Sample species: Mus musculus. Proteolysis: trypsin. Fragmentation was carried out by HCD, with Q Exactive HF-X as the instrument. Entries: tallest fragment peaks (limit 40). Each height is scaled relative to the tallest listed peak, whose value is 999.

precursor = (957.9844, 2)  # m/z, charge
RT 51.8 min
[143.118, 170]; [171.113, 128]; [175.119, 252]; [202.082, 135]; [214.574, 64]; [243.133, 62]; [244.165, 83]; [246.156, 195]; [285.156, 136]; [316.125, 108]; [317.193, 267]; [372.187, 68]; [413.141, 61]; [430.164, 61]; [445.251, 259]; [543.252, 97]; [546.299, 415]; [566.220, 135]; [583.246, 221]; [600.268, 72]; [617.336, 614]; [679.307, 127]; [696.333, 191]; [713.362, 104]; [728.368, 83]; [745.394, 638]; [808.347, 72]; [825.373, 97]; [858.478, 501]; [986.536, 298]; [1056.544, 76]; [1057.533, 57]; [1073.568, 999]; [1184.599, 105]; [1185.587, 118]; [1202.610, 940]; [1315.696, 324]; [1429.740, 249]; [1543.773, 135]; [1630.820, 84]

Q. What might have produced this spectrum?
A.
  GINSNNLESQLQATQAAR | confident

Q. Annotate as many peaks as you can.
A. y10 at 1073.57, y11 at 1202.61, y7 at 745.39, y6 at 617.34, y8 at 858.48, y5 at 546.30, y12 at 1315.70, y9 at 986.54, y3 at 317.19, y4 at 445.25, y1 at 175.12, y13 at 1429.74, b6-NH3 at 583.25, y2 at 246.16, b7-NH3 at 696.33, a2 at 143.12, b3 at 285.16, y14 at 1543.77, NS internal at 202.08, b2 at 171.11, y11-NH3 at 1185.59, NSN internal at 316.13, y11-H2O at 1184.60, b7 at 713.36, b8-NH3 at 825.37, y15 at 1630.82, y7-NH3 at 728.37, y10-NH3 at 1056.54, b6 at 600.27, b4 at 372.19, LE internal at 243.13, NSNN internal at 430.16

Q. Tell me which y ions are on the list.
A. y1, y2, y3, y4, y5, y6, y7, y8, y9, y10, y11, y12, y13, y14 and y15.

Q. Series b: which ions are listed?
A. b2, b3, b4, b6 and b7.

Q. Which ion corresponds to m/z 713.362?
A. m/z 713.362: b7, the first 7 residues (GINSNNL), charge 1+.